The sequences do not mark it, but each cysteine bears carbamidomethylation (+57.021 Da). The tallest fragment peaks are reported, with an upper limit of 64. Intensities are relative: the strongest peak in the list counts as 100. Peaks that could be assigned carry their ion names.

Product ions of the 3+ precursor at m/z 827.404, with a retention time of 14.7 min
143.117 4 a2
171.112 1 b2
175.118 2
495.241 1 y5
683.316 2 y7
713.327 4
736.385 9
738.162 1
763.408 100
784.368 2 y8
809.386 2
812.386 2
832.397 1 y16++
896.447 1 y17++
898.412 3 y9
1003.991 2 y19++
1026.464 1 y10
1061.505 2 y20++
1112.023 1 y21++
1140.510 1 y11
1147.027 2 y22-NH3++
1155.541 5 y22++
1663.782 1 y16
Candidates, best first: {"AVSTDSQKPLAQNNQNTSTSSSSK": "almost certain"}
Share of listed intensity explained: 20% | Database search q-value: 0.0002 | Species: Pisum sativum | Residues whose order the peaks leave open: A1-V2, S6-Q7, P9-N13, S18-T19, S20-K24

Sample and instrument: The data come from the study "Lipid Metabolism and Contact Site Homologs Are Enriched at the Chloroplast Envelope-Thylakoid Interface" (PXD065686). Derived from Lathyrus oleraceus. Sample conditions: material: chloroplast membrane fraction; extract: sucrose gradient membrane fraction, in-gel tryptic digest. Digestion was done with trypsin. The mass spectrometer used for acquisition was Orbitrap Eclipse.